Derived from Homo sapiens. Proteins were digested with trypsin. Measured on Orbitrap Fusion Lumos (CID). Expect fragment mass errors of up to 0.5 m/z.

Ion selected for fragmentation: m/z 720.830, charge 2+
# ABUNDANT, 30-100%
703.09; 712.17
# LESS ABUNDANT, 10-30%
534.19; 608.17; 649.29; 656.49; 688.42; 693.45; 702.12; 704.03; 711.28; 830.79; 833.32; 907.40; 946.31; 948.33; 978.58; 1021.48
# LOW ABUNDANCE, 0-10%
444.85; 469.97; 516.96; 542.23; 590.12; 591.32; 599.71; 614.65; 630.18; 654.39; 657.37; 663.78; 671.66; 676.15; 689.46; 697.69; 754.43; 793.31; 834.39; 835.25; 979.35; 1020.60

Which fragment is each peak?
y5 534.19; y6 649.29; y8 833.32; y9 946.31; y10^2 542.23; y11^2 599.71; y13^2 663.78; b6 608.17; b9 907.40; b10 978.58; b6-18 590.12; b6-17 591.32; prec-18^2 712.17; y8 13C 834.39

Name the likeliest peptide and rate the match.
NGADHLLADAYSGH [near certain]

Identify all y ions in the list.
y5, y6, y8, y9, y10, y11 and y13.

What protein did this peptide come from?
NMDA receptor synaptonuclear signaling and neuronal migration factor (NSMF, Q6X4W1), residues 42 to 55.

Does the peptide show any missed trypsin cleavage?
Count: 0.